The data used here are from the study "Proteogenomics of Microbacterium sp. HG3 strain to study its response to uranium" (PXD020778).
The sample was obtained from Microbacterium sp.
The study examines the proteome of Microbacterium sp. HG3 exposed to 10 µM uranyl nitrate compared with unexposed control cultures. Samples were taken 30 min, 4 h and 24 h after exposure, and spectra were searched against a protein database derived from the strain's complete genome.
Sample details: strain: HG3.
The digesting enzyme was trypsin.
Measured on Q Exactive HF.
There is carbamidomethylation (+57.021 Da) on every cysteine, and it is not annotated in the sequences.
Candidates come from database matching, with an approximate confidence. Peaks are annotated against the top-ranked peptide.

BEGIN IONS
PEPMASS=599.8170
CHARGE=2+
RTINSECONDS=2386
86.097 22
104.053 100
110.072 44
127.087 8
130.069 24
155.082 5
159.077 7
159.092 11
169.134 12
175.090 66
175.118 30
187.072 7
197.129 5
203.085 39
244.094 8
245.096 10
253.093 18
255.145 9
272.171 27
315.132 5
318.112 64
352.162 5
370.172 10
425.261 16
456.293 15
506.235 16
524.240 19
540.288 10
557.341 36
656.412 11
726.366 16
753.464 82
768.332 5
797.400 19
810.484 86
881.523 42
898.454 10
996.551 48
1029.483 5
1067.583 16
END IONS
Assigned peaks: y(1) +R 175.12 | y(2) +P 272.17 | y(4) +AL 456.29 | y(5) +T 557.34 | y(6) +V 656.41 | y(7) +P 753.46 | y(8) +G 810.48 | y(9) +A 881.52 | y(10) +D 996.55 | y(11) +A 1067.58 | b(2) +MA 203.09 | b(3) +D 318.11 | y(2)-NH3 255.15 | a(2) 175.09 | int(GP-CO) 127.09 | int(GP) 155.08 | int(AD-CO) 159.08 | int(PV-CO) 169.13 | int(AD) 187.07 | int(PV) 197.13 | int(DAG) 244.09 | int(ADAG) 315.13 | immonium L/I 86.10 | immonium M 104.05
Rank 1: MADAGPVTALPR (very high)
PTMs: none
Formula: C51H87N15O16S
Monoisotopic mass: 1197.6176 Da
Precursor error: +1.5 ppm
Share of listed intensity explained: 76%
Backbone bonds with an ion: 10 of 11
Observed mass: 1197.619 Da
Residues the ladder does not order: A9-L10